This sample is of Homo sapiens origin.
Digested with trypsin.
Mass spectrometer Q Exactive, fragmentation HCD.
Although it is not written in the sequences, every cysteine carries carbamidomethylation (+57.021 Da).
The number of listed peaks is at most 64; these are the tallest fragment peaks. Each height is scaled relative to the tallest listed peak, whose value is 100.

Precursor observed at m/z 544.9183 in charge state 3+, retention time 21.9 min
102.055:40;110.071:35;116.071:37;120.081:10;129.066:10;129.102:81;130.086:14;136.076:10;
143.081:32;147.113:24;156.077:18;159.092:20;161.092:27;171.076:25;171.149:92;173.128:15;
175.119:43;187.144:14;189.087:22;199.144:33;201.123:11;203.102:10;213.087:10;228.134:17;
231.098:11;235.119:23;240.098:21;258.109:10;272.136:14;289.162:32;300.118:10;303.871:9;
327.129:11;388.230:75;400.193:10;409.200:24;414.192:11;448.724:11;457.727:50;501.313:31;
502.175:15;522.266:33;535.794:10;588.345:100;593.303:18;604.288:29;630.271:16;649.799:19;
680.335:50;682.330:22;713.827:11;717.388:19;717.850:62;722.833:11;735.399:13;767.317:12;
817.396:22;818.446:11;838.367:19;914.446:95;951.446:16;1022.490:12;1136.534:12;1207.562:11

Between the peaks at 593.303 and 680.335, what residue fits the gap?
The peaks are 87.032 apart, matching serine (S) with residue mass 87.032.

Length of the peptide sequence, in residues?
Its length is 14 residues.

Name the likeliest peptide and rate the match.
STEQSWPHSAPYSR (99%)

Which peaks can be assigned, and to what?
102.055: Imm-E, 110.071: Imm-H, 136.076: Imm-Y, 159.092: Imm-W, 161.092: a2, 171.076: b2-H2O, 175.119: y1, 189.087: b2, 300.118: b3-H2O, 400.193: y7-H2O^2, 409.200: y7^2, 448.724: y8-H2O^2, 457.727: y8^2, 522.266: y4, 593.303: y5, 649.799: y11-NH3^2, 680.335: y6, 713.827: y12-H2O^2, 722.833: y12^2, 817.396: y7, 914.446: y8

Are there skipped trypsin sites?
None present.

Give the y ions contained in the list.
y1, y4, y5, y6, y7, y8 and y12.

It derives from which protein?
Serine/threonine-protein kinase LMTK2 (LMTK2, Q8IWU2), residues 1457 to 1470.

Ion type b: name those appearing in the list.
b2.